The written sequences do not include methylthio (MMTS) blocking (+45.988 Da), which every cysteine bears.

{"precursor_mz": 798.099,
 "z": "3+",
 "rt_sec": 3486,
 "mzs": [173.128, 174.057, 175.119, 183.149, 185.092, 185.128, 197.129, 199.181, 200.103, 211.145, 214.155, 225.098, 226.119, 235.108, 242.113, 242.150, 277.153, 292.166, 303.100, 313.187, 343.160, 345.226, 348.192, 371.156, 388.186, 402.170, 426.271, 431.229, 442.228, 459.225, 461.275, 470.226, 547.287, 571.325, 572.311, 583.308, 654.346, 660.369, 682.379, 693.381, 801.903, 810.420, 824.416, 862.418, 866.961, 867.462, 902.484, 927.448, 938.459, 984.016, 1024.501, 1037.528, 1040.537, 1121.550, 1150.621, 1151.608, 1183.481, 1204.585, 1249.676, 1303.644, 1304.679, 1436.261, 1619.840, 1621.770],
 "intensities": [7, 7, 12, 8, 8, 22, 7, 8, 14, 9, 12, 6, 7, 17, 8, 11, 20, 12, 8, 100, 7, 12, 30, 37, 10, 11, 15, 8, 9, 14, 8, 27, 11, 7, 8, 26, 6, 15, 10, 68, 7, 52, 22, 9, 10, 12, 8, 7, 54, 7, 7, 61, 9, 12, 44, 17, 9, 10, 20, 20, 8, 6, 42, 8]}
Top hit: IAQIYALPSGEVIVNMPNHGLR, 0.99
Modified residues: none | Molecular formula: C107H174N30O30S | Theoretical neutral mass: 2391.2733 Da | Explained intensity: 76% | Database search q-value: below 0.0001 | Protein match: Vitellogenin-1-like (LOC103523873, A0A1S3DT76) | Measured neutral mass: 2391.275 Da
Fragment annotation: b3 at 313.187, y6 at 693.381, y9 at 1037.528, y8 at 938.459, y15(2+) at 810.420, y10 at 1150.621, y15 at 1619.840, int. PSGE at 371.156, int. IYA at 348.192, int. PSGEV at 470.226, int. PSGEVI at 583.308, b2 at 185.128, y7 at 824.416, int. IY at 277.153, y11 at 1249.676, int. YA at 235.108, b4 at 426.271, b6 at 660.369, int. AQ at 200.103, int. QI-CO at 214.155, y3 at 345.226, y1 at 175.119, y16(2+) isotope at 867.462, int. QI at 242.150, y16(2+) at 866.961, y19(2+) at 1040.537, int. LP at 211.145, y17(2+) at 902.484, int. LP-CO at 183.149, int. PSG at 242.113, int. IYAL at 461.275, b5-NH3 at 572.311, int. PS at 185.092, y15-NH3(2+) at 801.903, b5-H2O at 571.325, y18(2+) at 984.016

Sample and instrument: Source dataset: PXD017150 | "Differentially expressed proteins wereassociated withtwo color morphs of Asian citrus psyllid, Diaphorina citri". The sample was prepared from Diaphorina citri. The peptides come from proteins digested with trypsin. The measurements were made on Q Exactive.